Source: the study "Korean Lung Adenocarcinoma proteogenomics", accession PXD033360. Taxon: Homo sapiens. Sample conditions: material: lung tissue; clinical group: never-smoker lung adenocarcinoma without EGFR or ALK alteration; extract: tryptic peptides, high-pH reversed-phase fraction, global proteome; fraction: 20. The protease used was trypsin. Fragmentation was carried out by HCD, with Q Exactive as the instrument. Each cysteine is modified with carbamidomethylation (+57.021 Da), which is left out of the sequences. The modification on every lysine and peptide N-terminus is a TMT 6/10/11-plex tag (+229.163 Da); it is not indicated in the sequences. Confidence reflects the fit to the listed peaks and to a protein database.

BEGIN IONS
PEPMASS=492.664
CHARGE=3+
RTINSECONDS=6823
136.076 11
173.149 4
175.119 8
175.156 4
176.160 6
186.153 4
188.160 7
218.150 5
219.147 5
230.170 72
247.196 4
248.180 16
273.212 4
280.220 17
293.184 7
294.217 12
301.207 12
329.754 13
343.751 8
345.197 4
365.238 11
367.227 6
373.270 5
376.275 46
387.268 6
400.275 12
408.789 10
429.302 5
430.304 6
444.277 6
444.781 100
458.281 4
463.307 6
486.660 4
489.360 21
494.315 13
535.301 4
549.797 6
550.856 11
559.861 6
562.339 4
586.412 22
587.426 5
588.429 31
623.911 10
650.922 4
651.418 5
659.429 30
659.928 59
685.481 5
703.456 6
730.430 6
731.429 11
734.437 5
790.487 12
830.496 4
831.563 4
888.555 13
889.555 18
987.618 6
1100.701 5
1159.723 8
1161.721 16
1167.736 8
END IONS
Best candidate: KVSDVLK
Reliability: firm
Formula: C59[13C]12H125N12[15N]3O17 | Explained intensity: 48% | Cleavages seen: 6 of 6 | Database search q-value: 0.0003 | Protein match: Diacylglycerol kinase alpha (DGKA, P23743) | Taxon: Homo sapiens | Neutral mass: 1474.970 Da | Residues the ladder does not order: none
Matched peaks: 376.275 -> y1, 489.360 -> y2, 588.429 -> y3, 703.456 -> y4, 790.487 -> y5, 889.555 -> y6, 587.426 -> b1, 294.217 -> b1^2+, 343.751 -> b2^2+, 387.268 -> b3^2+, 888.555 -> b4, 444.781 -> b4^2+, 987.618 -> b5, 494.315 -> b5^2+, 1100.701 -> b6, 550.856 -> b6^2+, 486.660 -> prec-18^3+, 230.170 -> cleaved tag